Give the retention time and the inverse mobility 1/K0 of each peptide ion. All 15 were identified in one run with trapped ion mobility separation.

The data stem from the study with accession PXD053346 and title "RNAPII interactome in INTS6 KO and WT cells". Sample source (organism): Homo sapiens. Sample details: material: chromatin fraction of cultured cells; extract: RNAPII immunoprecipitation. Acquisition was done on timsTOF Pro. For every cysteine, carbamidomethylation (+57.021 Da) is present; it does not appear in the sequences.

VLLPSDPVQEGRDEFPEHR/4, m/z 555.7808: 23.2 min, 1/K0 0.807
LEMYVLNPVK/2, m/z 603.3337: 29.9 min, 1/K0 0.894
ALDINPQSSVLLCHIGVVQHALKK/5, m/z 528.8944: 31.2 min, 1/K0 0.783
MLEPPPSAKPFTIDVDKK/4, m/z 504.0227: 23.8 min, 1/K0 0.814
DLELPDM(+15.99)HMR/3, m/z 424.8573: 20.2 min, 1/K0 0.711
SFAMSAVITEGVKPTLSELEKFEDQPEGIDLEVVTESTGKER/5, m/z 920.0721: 42.6 min, 1/K0 1.149
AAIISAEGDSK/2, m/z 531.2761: 12.3 min, 1/K0 0.838
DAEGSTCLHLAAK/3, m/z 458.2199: 14.5 min, 1/K0 0.747
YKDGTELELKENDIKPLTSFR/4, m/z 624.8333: 24.6 min, 1/K0 0.894
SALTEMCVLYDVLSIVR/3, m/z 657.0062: 42.9 min, 1/K0 0.902
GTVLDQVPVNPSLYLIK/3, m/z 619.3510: 40.1 min, 1/K0 0.809
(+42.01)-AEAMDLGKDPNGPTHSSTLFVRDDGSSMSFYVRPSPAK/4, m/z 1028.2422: 29.5 min, 1/K0 1.148
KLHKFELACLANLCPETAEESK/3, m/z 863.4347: 26.9 min, 1/K0 0.958
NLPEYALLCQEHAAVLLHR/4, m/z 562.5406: 30.8 min, 1/K0 0.809
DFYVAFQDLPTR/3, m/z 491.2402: 36.0 min, 1/K0 0.798